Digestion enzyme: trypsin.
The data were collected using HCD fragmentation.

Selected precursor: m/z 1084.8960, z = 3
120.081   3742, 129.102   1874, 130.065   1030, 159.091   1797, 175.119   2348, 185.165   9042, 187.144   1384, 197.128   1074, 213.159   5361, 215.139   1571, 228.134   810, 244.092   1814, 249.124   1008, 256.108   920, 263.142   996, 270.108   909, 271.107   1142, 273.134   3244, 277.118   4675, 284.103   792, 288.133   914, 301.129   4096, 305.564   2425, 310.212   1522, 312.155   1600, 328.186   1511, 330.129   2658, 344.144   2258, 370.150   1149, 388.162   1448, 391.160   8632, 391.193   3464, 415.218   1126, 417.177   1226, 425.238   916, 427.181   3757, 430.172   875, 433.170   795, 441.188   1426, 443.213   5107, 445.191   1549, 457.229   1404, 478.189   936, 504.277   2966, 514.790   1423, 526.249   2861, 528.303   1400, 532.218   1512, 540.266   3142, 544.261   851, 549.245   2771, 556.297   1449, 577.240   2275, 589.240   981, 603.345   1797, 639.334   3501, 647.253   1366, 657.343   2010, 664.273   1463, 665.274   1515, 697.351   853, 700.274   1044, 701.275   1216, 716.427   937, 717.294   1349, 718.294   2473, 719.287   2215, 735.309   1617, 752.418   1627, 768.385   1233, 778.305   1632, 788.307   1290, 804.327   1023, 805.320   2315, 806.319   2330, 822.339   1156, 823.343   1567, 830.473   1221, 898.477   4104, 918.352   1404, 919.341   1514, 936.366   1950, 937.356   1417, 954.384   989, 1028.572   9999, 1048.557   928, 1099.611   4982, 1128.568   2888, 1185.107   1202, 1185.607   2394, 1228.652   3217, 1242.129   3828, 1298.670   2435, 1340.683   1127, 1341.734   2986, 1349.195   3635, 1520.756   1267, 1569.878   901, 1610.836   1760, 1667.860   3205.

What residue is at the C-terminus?
Arginine (R)

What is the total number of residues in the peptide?
The peptide has 30 residues.

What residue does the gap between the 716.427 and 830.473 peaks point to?
The interval measures 114.046 and matches asparagine (N), residue mass 114.043.

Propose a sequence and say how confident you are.
IVDDLTINLC(cam)NSVKGPGDLEAPTNLVISER
Certainty: 0.99
Not ruled out: none found

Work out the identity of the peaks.
y1 175.119, a2 185.165, internal LT-CO 187.144, internal LT-H2O 197.128, b2 213.159, internal LT 215.139, internal IN 228.134, internal PGD 270.108, b3 328.186, internal VDD 330.129, internal DDL 344.144, internal NLC(cam) 388.162, y3 391.193, a4 415.218, b4 443.213, internal DDLT 445.191, y4 504.277, y9^2+ 514.790, a5 528.303, b5 556.297, y5 603.345, b6-H2O 639.334, b6 657.343, y6 716.427, b7-H2O 752.418, y7 830.473, y17^2+ 898.477, y9 1028.572, y20^2+ 1048.557, y10 1099.611, y21^2+ 1128.568, y22^2+ 1185.107, y22^2+ isotope 1185.607, y11 1228.652, y23^2+ 1242.129, y24^2+ 1298.670, y25-NH3^2+ 1340.683, y12 1341.734, y25^2+ 1349.195, y28^2+ 1520.756, y15 1610.836, y16 1667.860

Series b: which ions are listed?
b2, b3, b4, b5 and b6.

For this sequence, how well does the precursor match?
The error is -1.4 ppm, given a calculated m/z of 1084.8975.

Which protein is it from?
Collagen alpha-1(XII) chain (Col12a1, Q60847), residues 1367 to 1396.

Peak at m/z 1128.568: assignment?
m/z 1128.568 is due to y21^2+, that is, the last 21 residues (CNSVKGPGDLEAPTNLVISER), charge 2+.